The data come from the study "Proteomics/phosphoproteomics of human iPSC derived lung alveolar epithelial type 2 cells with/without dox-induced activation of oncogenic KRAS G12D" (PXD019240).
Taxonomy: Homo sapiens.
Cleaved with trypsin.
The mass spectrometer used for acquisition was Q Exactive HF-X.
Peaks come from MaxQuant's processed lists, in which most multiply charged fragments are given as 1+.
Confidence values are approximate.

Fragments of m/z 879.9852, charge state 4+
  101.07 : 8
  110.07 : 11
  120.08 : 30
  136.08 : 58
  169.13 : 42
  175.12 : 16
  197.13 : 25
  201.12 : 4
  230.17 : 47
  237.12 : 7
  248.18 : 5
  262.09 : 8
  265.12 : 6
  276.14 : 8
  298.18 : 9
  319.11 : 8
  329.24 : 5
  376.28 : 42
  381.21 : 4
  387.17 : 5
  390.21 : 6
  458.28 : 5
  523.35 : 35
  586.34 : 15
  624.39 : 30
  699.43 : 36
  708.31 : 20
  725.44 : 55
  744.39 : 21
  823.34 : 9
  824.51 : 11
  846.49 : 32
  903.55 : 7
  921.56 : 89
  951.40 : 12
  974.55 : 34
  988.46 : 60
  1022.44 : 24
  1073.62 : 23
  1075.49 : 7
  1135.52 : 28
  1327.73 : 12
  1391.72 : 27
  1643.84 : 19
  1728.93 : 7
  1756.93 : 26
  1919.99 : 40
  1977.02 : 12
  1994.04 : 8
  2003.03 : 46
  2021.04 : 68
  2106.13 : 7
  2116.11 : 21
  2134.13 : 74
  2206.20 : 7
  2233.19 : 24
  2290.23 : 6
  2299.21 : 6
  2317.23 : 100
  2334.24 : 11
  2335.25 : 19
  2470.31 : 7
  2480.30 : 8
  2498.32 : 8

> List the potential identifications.
(tmt)-RNEDEDSPNK(tmt)LYTLVTYVPVTTFK(tmt)
How sure: 99%
Not ruled out: n/a

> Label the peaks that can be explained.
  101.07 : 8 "unassigned"
  110.07 : 11 "unassigned"
  120.08 : 30 "imm(F)"
  136.08 : 58 "imm(Y)"
  169.13 : 42 "VP-CO internal"
  175.12 : 16 "unassigned"
  197.13 : 25 "VP internal"
  201.12 : 4 "VT internal"
  230.17 : 47 "cleaved tag"
  237.12 : 7 "YT-CO internal"
  248.18 : 5 "unassigned"
  262.09 : 8 "unassigned"
  265.12 : 6 "YT internal"
  276.14 : 8 "unassigned"
  298.18 : 9 "PVT internal"
  319.11 : 8 "unassigned"
  329.24 : 5 "unassigned"
  376.28 : 42 "y1+"
  381.21 : 4 "unassigned"
  387.17 : 5 "unassigned"
  390.21 : 6 "unassigned"
  458.28 : 5 "unassigned"
  523.35 : 35 "y2+"
  586.34 : 15 "unassigned"
  624.39 : 30 "y3+"
  699.43 : 36 "unassigned"
  708.31 : 20 "unassigned"
  725.44 : 55 "y4+"
  744.39 : 21 "b4+"
  823.34 : 9 "unassigned"
  824.51 : 11 "y5+"
  846.49 : 32 "unassigned"
  903.55 : 7 "y6-H2O+"
  921.56 : 89 "y6+"
  951.40 : 12 "unassigned"
  974.55 : 34 "unassigned"
  988.46 : 60 "b6+"
  1022.44 : 24 "unassigned"
  1073.62 : 23 "unassigned"
  1075.49 : 7 "b7+"
  1135.52 : 28 "unassigned"
  1327.73 : 12 "unassigned"
  1391.72 : 27 "unassigned"
  1643.84 : 19 "b10+"
  1728.93 : 7 "a11+"
  1756.93 : 26 "b11+"
  1919.99 : 40 "b12+"
  1977.02 : 12 "unassigned"
  1994.04 : 8 "unassigned"
  2003.03 : 46 "b13-H2O+"
  2021.04 : 68 "b13+"
  2106.13 : 7 "a14+"
  2116.11 : 21 "b14-H2O+"
  2134.13 : 74 "b14+"
  2206.20 : 7 "unassigned"
  2233.19 : 24 "b15+"
  2290.23 : 6 "unassigned"
  2299.21 : 6 "unassigned"
  2317.23 : 100 "b16-NH3+"
  2334.24 : 11 "b16+"
  2335.25 : 19 "b16+ isotope"
  2470.31 : 7 "unassigned"
  2480.30 : 8 "b17-NH3+"
  2498.32 : 8 "unassigned"

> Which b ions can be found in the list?
b4, b6, b7, b10, b11, b12, b13, b14, b15 and b16.